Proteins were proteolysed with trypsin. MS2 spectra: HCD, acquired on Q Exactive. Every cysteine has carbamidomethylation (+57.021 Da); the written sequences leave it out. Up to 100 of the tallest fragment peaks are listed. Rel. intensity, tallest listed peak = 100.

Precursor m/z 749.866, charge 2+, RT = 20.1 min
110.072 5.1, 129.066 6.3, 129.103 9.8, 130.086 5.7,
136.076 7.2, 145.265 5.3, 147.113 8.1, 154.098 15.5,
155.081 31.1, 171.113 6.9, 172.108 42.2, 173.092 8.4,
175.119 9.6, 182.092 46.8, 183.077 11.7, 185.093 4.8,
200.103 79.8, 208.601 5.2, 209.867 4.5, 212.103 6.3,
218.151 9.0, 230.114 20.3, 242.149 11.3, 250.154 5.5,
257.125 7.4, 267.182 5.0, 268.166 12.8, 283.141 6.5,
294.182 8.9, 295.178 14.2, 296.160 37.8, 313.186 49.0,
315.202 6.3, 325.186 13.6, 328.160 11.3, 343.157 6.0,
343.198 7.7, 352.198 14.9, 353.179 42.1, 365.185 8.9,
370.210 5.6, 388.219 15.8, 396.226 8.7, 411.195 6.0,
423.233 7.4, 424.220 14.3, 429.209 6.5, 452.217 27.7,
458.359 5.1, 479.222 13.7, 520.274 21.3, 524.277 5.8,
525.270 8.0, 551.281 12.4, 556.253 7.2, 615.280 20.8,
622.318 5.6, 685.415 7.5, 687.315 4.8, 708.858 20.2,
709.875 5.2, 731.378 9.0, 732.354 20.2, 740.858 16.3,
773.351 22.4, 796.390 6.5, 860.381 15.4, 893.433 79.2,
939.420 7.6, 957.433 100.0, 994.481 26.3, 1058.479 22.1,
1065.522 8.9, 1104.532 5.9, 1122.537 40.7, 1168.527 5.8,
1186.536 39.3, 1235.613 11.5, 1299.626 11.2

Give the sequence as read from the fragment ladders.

The precursor, m/z 749.866 with charge state 2+, has neutral mass 1497.717 Da.

y series, C-terminal residue first, counted from water plus a proton (19.018):
y1 147.113: +128.095 = K
y2 218.151: +71.038 = A
y3 365.185: +147.034 = M(+15.99)
y4 452.217: +87.032 = S
y5 615.280: +163.063 = Y
y7 773.351: +158.071 = possibly A + S, or G + T (order not shown)
y8 860.381: +87.030 = S
y9 957.433: +97.052 = P
y10 1058.479: +101.046 = T
y 1186.536: +128.057 = possibly Q, or A + G (order not shown)
y 1299.626: +113.090 = L/I
Whole peptide (MH+) minus the last y ion: 199.10 = possibly A + Q (order not shown)

b series read N-terminus first; origin at a proton (1.007):
b2 200.103: +199.096 = possibly A + Q (order not shown)
b3 313.186: +113.083 = L/I
b4 370.210: +57.024 = G

Given the precursor mass, the b ion at 370.210 and the y ion at 1058.479 break bonds that are 71.04 apart: A

From these steps alone: <gap 199.096>LGATPS<gap 158.071>YSM(ox)AK. L = Leu or Ile.

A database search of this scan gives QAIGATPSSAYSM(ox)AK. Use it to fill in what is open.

The gap of 199.096 is QA, calculated 199.096.
The gap of 158.071 is SA, calculated 158.069.
Peptide mass: 1497.713 Da (calculated).

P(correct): 0.99
Matched peaks:
957.433	y9
200.103	b2
893.433	y9-64
313.186	b3
182.092	b2-18
172.108	a2
353.179	b4-17
1122.537	y12-64
1186.536	y12
296.160	b3-17
155.081	internal-AT-18
452.217	y4
994.481	y10-64
773.351	y7
1058.479	y10
615.280	y5
230.114	internal-GAT
740.858	precursor-18^2+
388.219	y4-64
860.381	y8
352.198	b4-18
424.220	b5-17
295.178	b3-18
479.222	y9^2+
551.281	y5-64
183.077	b2-17
242.149	internal-AIG
1299.626	y13
129.103	y1-18
218.151	y2
1065.522	y11-64
365.185	y3
173.092	internal-AT
147.113	y1
525.270	b6-17
343.198	internal-IGAT
939.420	y9-18
423.233	b5-18
136.076	imm. Y
556.253	y11-18^2+
171.113	internal-IG
796.390	b9-17
129.066	internal-GA
212.103	internal-GAT-18
524.277	b6-18
1168.527	y12-18
130.086	y1-17
370.210	b4
622.318	b7-17
185.093	internal-PS